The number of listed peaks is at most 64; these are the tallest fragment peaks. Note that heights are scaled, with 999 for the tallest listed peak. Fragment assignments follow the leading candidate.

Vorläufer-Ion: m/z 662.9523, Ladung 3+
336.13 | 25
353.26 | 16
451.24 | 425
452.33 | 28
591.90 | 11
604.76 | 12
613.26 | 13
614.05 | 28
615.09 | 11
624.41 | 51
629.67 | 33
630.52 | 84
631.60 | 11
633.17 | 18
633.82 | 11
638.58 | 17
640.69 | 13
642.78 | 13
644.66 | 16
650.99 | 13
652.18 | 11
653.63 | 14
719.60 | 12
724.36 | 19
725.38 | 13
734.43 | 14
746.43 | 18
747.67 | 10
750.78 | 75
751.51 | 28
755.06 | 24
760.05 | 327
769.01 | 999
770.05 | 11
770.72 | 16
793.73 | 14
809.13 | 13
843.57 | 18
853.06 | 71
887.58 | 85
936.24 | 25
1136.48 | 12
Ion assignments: y3-H2O at 336.13, y4 at 451.24, prec-H3PO4 3+ at 630.52, y15 2+ at 750.78, b16-H2O 2+ at 760.05, b16 2+ at 769.01, b18 2+ at 853.06, b19-H3PO4 2+ at 887.58, b19 2+ at 936.24
Best candidate: EEAASSPVSGAADHQVPAS(ph)P, probability 75%; or EEAASS(ph)PVSGAADHQVPASP, probability 10%
Measured neutral mass: 1985.835 Da

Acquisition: The sample analysed here came from Arabidopsis thaliana. Sample details: material: guard cell protoplasts; extract: phosphopeptides (HAMMOC enrichment). The digestion used trypsin. Data were collected on LTQ Orbitrap. Fragments were measured at unit resolution, so match them within 0.5 m/z.